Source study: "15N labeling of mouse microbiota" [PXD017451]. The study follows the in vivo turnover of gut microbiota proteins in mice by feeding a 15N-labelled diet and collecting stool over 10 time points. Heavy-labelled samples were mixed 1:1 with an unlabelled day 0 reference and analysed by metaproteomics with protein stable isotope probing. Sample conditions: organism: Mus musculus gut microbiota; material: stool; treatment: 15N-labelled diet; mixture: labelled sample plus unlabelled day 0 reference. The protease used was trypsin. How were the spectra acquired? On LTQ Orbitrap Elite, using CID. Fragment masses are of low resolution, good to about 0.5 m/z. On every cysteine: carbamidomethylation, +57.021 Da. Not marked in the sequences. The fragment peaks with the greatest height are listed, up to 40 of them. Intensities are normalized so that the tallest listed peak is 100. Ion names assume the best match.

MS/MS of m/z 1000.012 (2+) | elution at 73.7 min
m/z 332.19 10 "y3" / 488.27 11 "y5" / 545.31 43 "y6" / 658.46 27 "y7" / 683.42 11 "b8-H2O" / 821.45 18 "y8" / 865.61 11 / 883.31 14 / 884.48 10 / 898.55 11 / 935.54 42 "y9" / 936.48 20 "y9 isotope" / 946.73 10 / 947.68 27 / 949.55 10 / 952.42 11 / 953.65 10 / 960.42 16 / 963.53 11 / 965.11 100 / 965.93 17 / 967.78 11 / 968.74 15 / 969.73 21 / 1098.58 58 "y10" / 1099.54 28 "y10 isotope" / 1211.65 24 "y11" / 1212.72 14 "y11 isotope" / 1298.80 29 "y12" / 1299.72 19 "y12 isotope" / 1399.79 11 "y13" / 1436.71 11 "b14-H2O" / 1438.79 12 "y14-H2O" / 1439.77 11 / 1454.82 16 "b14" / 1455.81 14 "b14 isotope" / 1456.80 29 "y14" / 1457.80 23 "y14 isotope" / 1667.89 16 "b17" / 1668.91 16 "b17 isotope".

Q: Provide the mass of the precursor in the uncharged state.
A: Result 1998.009 Da; calc: (m/z − 1.00728) × 2.

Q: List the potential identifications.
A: AAAESLGTSLYNYIGGVNAK
P(correct): 99%
Close rivals: none

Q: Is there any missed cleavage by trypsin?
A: No.

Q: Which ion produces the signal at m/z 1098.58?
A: The ion observed at m/z 1098.58 is y10. It represents the last 10 residues (YNYIGGVNAK), charge 1+.

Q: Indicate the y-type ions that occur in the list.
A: y3, y5, y6, y7, y8, y9, y10, y11, y12, y13 and y14.

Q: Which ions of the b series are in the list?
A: b14 and b17.